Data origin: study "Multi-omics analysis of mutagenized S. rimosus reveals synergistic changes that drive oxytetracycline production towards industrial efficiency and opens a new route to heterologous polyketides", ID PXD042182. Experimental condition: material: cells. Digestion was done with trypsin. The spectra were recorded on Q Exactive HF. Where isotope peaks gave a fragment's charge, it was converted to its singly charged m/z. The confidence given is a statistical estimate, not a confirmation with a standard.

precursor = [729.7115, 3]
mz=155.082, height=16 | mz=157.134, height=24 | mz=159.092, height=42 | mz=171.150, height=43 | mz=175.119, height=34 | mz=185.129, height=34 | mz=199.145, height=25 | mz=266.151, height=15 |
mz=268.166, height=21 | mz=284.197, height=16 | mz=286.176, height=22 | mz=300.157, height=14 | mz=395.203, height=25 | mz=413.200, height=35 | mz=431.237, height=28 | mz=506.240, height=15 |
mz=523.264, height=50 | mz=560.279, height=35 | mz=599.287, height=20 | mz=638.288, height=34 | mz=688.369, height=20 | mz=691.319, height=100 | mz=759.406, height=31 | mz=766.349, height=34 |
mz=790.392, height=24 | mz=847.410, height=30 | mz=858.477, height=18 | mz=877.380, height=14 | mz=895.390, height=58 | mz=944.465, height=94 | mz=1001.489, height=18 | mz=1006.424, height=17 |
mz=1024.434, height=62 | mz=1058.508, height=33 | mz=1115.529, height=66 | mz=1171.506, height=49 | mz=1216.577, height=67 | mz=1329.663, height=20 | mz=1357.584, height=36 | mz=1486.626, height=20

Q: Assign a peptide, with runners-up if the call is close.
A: ALVEAGFAVITGGGPGVMEAANR - 0.99

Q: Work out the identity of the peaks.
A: {"y6": 691.319, "y9": 944.465, "y13": 1216.577, "y12": 1115.529, "y5": 560.279, "y1": 175.119, "b2": 185.129, "y11": 1058.508, "b8": 759.406, "y8": 847.410, "y4": 431.237, "a2": 157.134, "y7": 790.392, "y14": 1329.663, "b7": 688.369, "b9": 858.477, "y10": 1001.489, "b3": 284.197, "int. GP": 155.082, "int. VEA": 300.157}